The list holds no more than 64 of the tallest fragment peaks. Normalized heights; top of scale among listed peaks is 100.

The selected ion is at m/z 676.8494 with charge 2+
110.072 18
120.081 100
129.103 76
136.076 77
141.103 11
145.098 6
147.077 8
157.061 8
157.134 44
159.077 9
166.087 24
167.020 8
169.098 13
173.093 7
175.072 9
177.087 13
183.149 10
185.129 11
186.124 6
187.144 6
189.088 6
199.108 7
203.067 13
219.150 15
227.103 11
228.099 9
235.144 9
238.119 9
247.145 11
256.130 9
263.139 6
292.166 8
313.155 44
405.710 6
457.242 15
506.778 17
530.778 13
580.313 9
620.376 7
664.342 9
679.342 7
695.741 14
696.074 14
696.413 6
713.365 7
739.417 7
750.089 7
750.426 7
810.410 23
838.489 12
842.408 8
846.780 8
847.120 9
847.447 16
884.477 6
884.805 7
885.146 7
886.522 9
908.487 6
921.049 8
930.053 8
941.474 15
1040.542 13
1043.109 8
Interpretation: SDYKGKYVVFF (confidence 99%)
Mods: none
Molecular formula: C67H93N13O17
Precursor mass error: +2.2 ppm
Matched intensity: 33%
Protein match: Peroxiredoxin-1 (PRDX1, Q06830)
Taxon: Homo sapiens
Precursor neutral mass: 1351.684 Da
What each peak is: immonium F (120.081); immonium Y (136.076); y1 (166.087); a2 (175.072); b2 (203.067); y2 (313.155); b6 (679.342); b7 (842.408); b8 (941.474); b9 (1040.542)

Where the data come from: The study's record names Escherichia coli and Homo sapiens. The sample: strain: A549; material: cells. No protease digestion was performed before the peptides were measured. These are HCD spectra acquired on Orbitrap Exploris 480.